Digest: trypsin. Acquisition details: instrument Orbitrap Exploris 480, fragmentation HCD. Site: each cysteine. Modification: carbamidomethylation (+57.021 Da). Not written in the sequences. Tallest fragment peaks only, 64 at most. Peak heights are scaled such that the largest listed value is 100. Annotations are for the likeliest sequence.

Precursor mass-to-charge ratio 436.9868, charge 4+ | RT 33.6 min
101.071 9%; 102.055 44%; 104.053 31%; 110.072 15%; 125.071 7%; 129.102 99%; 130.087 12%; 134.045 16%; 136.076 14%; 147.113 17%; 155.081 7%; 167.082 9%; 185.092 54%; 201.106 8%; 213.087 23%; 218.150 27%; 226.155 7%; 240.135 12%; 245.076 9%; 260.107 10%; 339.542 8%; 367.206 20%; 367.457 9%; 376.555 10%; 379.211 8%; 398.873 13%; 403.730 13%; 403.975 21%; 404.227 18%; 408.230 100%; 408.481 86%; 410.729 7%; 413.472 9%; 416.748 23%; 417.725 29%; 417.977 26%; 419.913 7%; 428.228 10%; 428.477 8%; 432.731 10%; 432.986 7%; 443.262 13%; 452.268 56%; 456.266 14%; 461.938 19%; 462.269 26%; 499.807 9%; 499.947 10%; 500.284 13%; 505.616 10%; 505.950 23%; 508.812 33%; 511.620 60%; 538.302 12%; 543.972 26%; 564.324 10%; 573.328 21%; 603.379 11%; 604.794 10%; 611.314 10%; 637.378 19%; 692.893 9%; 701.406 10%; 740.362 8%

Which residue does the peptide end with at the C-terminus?
Residue: lysine (K).

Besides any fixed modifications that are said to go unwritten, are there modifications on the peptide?
The answer is no.

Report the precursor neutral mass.
The calculation (m/z − 1.00728) × 4 returns 1743.918 Da.

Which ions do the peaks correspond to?
147.113 -> y1+; 218.150 -> y2+; 603.379 -> y5+; 416.748 -> y7++; 452.268 -> y8++; 508.812 -> y9++; 339.542 -> y9+++; 573.328 -> y10++; 637.378 -> y11++; 701.406 -> y12++; 511.620 -> y13+++; 543.972 -> y14+++; 213.087 -> b2+; 129.102 -> y1-H2O+; 130.087 -> y1-NH3+; 408.230 -> y7-NH3++; 443.262 -> y8-H2O++; 499.807 -> y9-H2O++; 564.324 -> y10-H2O++; 692.893 -> y12-NH3++; 185.092 -> a2+; 432.731 -> parent-NH3++++; 260.107 -> int MQ; 101.071 -> imm Q; 102.055 -> imm E; 104.053 -> imm M; 432.986 -> parent-NH3++++ iso1

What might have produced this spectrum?
#1 DPMQKELATQKKEAK (confidence 0.99)

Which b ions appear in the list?
b2.